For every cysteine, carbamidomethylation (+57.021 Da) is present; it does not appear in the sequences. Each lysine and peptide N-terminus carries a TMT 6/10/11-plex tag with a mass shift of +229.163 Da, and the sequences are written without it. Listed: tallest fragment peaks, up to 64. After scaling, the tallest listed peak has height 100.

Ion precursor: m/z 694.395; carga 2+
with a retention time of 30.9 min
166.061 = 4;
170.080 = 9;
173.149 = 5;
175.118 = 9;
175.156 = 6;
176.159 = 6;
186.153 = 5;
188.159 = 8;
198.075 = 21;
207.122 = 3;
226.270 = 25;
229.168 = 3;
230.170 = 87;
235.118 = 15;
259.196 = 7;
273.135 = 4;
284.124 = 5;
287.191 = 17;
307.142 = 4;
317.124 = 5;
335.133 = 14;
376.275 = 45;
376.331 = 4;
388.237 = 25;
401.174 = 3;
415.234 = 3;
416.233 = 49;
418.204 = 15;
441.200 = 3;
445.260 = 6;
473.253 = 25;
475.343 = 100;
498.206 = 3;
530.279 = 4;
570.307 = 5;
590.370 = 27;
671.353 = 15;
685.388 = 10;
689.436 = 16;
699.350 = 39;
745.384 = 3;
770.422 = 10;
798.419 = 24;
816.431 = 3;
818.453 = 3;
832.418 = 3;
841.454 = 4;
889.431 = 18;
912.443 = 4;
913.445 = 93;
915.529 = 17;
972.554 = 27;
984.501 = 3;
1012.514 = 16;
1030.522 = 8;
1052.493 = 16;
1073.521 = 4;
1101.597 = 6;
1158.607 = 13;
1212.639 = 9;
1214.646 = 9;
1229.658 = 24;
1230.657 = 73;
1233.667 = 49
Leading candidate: GEGPEVDVK, very high
Molecular formula: C55[13C]8H104N12[15N]2O20
Matched intensity: 61%
From protein: Neuroblast differentiation-associated protein AHNAK (AHNAK, Q09666)
Protein positions: 1397-1405
Observed mass: 1386.775 Da
Residues the ladder does not order: none
What each peak is: y(1) +K = 376.275, y(2) +V = 475.343, y(3) +D = 590.370, y(4) +V = 689.436, y(6) +PE = 915.529, y(7) +G = 972.554, y(8) +E = 1101.597, b(1) +G = 287.191, b(2) +E = 416.233, b(3) +G = 473.253, b(4) +P = 570.307, b(5) +E = 699.350, b(6) +V = 798.419, b(7) +D = 913.445, b(8) +V = 1012.514, a(1) = 259.196, a(2) = 388.237, a(3) = 445.260, a(5) = 671.353, a(6) = 770.422, parent-H2O 2+ = 685.388, internal EGP = 284.124, internal PEVD = 441.200, tag ion = 230.170

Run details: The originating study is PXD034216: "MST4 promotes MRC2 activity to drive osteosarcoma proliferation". This sample is of Homo sapiens origin. Conditions of this sample: strain: SaOS-2; material: osteosarcoma cells; tmt mix: MST4 overexpression and empty vector control, three replicates each. Proteins were cut into peptides with trypsin. Fragmentation was carried out by HCD, with Orbitrap Fusion as the instrument.